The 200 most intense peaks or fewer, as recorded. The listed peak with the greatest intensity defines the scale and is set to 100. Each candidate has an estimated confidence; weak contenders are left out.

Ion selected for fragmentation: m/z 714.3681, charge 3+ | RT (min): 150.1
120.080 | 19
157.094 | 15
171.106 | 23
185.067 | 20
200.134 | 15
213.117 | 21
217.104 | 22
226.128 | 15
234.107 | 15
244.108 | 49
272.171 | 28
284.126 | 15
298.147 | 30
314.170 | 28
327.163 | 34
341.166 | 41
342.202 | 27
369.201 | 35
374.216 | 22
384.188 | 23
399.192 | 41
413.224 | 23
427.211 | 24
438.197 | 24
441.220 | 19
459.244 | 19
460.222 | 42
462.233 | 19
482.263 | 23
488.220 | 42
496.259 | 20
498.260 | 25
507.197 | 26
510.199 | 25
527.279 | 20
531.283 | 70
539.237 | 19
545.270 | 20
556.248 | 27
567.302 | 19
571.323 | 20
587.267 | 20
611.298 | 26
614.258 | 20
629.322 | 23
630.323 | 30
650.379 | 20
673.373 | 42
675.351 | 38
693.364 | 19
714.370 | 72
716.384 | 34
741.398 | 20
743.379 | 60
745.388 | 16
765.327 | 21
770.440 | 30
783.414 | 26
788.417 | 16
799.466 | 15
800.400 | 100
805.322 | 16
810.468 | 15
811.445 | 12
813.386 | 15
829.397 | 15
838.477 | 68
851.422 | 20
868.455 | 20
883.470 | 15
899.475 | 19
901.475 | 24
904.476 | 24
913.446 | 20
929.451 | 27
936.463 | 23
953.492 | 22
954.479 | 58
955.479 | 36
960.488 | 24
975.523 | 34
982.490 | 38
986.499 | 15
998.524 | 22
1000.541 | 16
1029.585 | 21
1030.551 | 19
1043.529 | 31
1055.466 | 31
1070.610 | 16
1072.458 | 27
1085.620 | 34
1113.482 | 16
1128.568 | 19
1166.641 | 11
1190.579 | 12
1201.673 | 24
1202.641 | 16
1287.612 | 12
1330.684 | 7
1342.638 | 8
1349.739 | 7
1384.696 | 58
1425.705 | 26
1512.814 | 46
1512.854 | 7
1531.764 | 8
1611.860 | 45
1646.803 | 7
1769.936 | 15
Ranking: {"VAVPQDFPPFGSVGPDMKPR": "90%"}
Formula: C98H149N25O27S
Theoretical neutral mass: 2140.0775 Da
Precursor mass error: +2.3 ppm
Matched intensity: 13%
Order not fixed by the main ion series: V1-V3, P4-Q5, P15-K18, P19-R20
Explained peaks:
y7	800.400
y6	743.379
y13	1384.696
y10	1043.529
y2	272.171
y17 2+	936.463
Imm-F	120.080
y8	899.475
y9	986.499
y11	1190.579
y14	1531.764
y15	1646.803

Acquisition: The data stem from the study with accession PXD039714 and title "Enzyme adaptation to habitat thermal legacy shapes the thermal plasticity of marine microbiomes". Sample conditions: organism: marine sediment microbial community; material: marine sediment proteome. Enzymatic digestion was performed using trypsin. Instrument for these spectra: TripleTOF 5600.